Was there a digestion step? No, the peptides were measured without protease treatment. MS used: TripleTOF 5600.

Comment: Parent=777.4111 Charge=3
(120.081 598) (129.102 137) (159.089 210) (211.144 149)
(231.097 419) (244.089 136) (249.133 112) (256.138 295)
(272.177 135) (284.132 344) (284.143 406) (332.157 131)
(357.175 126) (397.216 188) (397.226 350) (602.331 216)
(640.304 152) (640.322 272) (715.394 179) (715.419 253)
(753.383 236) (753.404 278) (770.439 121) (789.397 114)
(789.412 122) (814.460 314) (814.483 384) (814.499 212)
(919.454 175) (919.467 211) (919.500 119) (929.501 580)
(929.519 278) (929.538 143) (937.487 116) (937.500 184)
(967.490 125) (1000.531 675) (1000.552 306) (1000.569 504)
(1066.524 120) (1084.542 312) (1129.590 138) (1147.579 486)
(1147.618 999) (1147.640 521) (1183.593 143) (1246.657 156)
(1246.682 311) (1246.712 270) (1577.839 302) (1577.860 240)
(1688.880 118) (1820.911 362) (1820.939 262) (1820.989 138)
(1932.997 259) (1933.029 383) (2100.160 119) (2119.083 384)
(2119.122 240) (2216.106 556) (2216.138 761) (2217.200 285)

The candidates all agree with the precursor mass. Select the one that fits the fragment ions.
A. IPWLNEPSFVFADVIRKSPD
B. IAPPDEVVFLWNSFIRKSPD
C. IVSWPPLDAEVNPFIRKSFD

Answer: A
Matched b and y fragment ions: 20 for A, 5 for B and 1 for C.

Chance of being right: 99%
Fragment assignments: y(2) = 231.097, y(5) = 602.331, y(6) = 715.419, y(7) = 814.483, y(8) = 929.501, y(9) = 1000.552, y(10) = 1147.618, y(11) = 1246.682, y(14) = 1577.839, y(14)(2+) = 789.412, y(16) = 1820.911, y(17)(2+) = 967.490, y(19) = 2217.200, b(2) = 211.144, b(3) = 397.226, b(6) = 753.383, b(8) = 937.487, b(9) = 1084.542, b(10) = 1183.593, b(18) = 2100.160, y(10)-18 = 1129.590, y(15)-18 = 1688.880, b(8)-18 = 919.467, b(9)-18 = 1066.524, internal-NE = 244.089, internal-PW = 284.143, internal-PSF = 332.157, internal-LNE = 357.175, internal-PWLNE = 640.304, Imm-F = 120.081, Imm-W = 159.089